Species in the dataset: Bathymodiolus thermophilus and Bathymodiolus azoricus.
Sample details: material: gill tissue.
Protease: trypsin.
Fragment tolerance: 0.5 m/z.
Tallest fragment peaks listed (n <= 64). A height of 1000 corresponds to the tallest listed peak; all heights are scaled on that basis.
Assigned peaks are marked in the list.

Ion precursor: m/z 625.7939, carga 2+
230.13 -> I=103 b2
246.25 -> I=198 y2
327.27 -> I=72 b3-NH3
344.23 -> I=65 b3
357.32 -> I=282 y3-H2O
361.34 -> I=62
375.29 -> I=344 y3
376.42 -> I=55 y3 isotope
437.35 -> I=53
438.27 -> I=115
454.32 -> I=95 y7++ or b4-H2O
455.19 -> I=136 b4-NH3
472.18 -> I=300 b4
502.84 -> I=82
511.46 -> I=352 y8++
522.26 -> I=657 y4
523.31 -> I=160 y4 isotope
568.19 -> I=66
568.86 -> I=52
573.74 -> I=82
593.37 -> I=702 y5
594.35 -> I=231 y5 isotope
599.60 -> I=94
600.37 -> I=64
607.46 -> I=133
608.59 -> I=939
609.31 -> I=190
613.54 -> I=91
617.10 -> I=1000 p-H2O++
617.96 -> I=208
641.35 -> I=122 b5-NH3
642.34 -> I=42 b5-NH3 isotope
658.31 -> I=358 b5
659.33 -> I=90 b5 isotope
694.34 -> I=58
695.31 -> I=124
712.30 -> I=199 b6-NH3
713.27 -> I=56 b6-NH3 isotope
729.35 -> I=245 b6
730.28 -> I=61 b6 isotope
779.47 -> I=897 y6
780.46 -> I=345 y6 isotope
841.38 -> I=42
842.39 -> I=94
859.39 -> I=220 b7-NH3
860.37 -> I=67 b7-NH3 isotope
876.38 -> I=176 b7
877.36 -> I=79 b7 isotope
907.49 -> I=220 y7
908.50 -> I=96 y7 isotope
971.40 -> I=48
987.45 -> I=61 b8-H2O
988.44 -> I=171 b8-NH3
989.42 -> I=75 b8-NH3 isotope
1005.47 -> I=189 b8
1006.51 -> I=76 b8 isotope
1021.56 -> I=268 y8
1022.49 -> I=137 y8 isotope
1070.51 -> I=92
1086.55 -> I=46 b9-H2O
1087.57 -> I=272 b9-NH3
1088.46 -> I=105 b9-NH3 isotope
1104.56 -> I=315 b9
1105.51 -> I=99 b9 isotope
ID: DNNQWAFEVK
ID confidence: 0.99
Other possibilities: none
Mods: none; Molecular formula: C56H79N15O18; Precursor error: +0.4 ppm; Measured neutral mass: 1249.573 Da; Residues the ladder does not order: D1-N2